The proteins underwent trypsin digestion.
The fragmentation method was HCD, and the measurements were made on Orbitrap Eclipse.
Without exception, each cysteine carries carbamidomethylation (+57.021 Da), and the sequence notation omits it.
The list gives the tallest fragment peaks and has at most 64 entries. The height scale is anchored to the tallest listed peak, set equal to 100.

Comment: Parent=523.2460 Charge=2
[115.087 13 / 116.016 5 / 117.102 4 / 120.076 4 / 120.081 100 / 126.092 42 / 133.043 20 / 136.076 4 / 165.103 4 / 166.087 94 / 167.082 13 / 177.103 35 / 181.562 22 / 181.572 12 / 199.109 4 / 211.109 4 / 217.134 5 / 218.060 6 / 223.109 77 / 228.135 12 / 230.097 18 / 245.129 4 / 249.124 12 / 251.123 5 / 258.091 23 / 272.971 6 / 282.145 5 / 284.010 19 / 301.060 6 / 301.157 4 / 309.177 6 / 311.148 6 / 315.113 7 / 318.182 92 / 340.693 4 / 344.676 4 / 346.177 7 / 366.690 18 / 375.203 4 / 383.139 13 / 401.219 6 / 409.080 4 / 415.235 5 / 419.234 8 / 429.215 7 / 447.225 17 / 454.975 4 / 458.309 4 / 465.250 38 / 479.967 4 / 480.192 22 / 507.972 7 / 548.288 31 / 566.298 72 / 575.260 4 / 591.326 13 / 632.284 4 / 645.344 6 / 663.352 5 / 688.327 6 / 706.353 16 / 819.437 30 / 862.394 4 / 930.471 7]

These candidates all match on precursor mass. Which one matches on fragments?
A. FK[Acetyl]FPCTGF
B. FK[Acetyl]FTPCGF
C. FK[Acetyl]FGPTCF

B - FK[Acetyl]FTPCGF. b and y ion matches: 4 for A, 8 for B and 3 for C.

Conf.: probable
Lower-ranked matches: [Acetyl]-FKFTPCGF (unlikely)
What each peak is for the leading candidate:
166.09  y1 +F
223.11  y2 +G
383.14  y3 +C
480.19  y4 +P
318.18  b2 +FK[Acetyl]
465.25  b3 +F
566.30  b4 +T
663.35  b5 +P
301.16  b2-NH3
548.29  b4-H2O
645.34  b5-H2O
862.39  b7-H2O
199.11  int TP
218.06  int CG
230.10  int PC-CO
249.12  int FT
258.09  int PC
315.11  int PCG
346.18  int FTP
120.08  imm(F)
126.09  imm(K(ac)-NH3)
133.04  imm(C(cam))